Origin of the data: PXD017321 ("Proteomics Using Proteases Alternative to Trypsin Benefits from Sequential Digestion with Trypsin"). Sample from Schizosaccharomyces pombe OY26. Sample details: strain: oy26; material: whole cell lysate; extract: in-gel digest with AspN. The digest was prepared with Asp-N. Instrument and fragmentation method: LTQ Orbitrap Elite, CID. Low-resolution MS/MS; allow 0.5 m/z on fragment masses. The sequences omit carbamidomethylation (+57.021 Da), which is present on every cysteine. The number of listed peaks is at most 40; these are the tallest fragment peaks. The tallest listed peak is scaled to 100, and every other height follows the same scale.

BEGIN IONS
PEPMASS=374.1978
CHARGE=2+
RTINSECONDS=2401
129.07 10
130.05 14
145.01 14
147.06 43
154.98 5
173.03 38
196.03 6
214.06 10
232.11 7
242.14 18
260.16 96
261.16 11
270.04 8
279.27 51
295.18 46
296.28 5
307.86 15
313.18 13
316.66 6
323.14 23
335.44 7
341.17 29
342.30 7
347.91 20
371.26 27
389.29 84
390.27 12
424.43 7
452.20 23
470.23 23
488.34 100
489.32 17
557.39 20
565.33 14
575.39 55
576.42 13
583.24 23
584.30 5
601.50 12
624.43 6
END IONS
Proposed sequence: DGSVEIK
Confidence in the match: 99%
Close rivals: nothing close
Theoretical neutral mass: 746.3810 Da
Explained intensity: 71%
From protein: Glyceraldehyde-3-phosphate dehydrogenase 1 (tdh1, P78958)
Taxon: Schizosaccharomyces pombe
Measured neutral mass: 746.381 Da
Assigned peaks:
  129.07 y1-18
  130.05 y1-17
  145.01 a2
  147.06 y1
  154.98 b2-18
  173.03 b2
  232.11 a3
  242.14 b3-18 or y2-18
  260.16 b3 or y2
  316.66 y6^2
  341.17 b4-18
  371.26 y3-18
  389.29 y3
  390.27 y3 13C
  470.23 b5-18
  488.34 y4
  489.32 y4 13C
  557.39 y5-18
  575.39 y5
  576.42 y5 13C
  583.24 b6-18
  584.30 b6-18 13C
  601.50 b6